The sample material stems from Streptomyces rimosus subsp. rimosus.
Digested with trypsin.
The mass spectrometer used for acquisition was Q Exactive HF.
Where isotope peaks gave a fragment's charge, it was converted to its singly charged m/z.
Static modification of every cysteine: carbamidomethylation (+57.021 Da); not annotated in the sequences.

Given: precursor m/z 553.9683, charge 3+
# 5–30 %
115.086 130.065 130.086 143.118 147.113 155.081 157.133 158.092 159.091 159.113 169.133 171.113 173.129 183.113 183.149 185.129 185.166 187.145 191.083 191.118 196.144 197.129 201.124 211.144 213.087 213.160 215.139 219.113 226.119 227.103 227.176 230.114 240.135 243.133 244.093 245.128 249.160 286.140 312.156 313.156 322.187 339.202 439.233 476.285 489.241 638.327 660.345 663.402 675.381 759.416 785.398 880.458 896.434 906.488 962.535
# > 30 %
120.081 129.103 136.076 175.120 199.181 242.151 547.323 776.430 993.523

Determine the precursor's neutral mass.
From (m/z − 1.00728) × 3 we get 1658.883 Da.

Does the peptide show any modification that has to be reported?
None.

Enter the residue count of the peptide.
Residues: 16.

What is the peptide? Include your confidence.
LLADDGLSVTQATLSR (prob. 0.99)

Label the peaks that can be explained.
[(158.092, "y1-17"), (175.120, "y1"), (199.181, "a2"), (227.176, "b2"), (245.128, "y2-17"), (286.140, "int(DGL)"), (476.285, "y4"), (547.323, "y5"), (675.381, "y6"), (776.430, "y7"), (962.535, "y9")]

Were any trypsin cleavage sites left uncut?
Missed cleavages: none.

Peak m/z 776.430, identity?
m/z 776.430 represents y7, namely the last 7 residues (TQATLSR), charge 1+.